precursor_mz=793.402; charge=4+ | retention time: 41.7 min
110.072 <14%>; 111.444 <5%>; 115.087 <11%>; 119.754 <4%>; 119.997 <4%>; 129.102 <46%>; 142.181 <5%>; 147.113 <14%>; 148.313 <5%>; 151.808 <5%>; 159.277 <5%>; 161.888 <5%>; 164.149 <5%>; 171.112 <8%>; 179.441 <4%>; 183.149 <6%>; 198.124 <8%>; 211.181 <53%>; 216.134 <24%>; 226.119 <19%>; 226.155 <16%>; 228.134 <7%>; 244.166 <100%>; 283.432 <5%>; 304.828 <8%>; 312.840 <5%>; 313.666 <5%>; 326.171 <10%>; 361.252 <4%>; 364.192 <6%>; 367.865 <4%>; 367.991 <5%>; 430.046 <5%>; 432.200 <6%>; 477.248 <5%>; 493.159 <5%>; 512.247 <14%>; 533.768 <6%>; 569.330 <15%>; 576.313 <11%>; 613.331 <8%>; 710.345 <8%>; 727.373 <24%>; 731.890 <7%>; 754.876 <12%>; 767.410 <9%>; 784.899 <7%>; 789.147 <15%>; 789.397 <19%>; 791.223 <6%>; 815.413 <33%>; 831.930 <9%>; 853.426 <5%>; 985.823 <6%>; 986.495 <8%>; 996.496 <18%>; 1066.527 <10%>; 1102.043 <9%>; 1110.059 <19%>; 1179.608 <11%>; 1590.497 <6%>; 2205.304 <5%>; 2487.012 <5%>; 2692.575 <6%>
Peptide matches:
1. SKPTQANPQGGISNQEAPIHVSNVM[Oxidation]PLDPK - 90%
Modified residues: oxidation on M25
Intensity explained: 69%
Cleavages seen: 12 of 29
Protein match: Large ribosomal subunit protein uL24 (rplX, P0CI78)
Position in protein: 45-74
Species: Bacillus subtilis
Termini: one end was not made by the enzyme
Marked peaks:
* 147.113 = y1
* 244.166 = y2
* 569.330 = y5
* 731.890 = y13^2
* 767.410 = y14^2
* 831.930 = y15^2
* 996.496 = y18^2
* 1110.059 = y21^2
* 815.413 = y23^3
* 853.426 = y24^3
* 985.823 = y28^3
* 216.134 = b2
* 613.331 = b6
* 727.373 = b7
* 364.192 = b7^2
* 1066.527 = b11
* 533.768 = b11^2
* 1179.608 = b12
* 754.876 = b15^2
* 129.102 = y1-18
* 226.155 = y2-18
* 198.124 = b2-18
* 710.345 = b7-17
* 789.147 = parent-17^4
* 171.112 = GI internal
* 226.119 = PQ internal
* 228.134 = GGI internal
* 326.171 = PLD internal
* 512.247 = PTQAN internal
* 110.072 = imm. H
* 789.397 = parent-17^4 iso1

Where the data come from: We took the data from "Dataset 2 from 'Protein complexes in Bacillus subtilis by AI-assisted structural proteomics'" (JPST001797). Organism of origin: Bacillus subtilis subsp. subtilis str. 168. In-cell DSSO crosslinking, lysis, insoluble debris fraction, tryptic digestion, SCX enrichment/fractionation then peptide SEC; LC-MS/MS on Q Exactive HF with Ultimate 3000 UHPLC. Sample details: strain: 168; material: cell debris (insoluble fraction); treatment: in-cell crosslinking with DSSO; fraction: SCX 15-16. Cleaved with trypsin. Data acquired on Q Exactive HF.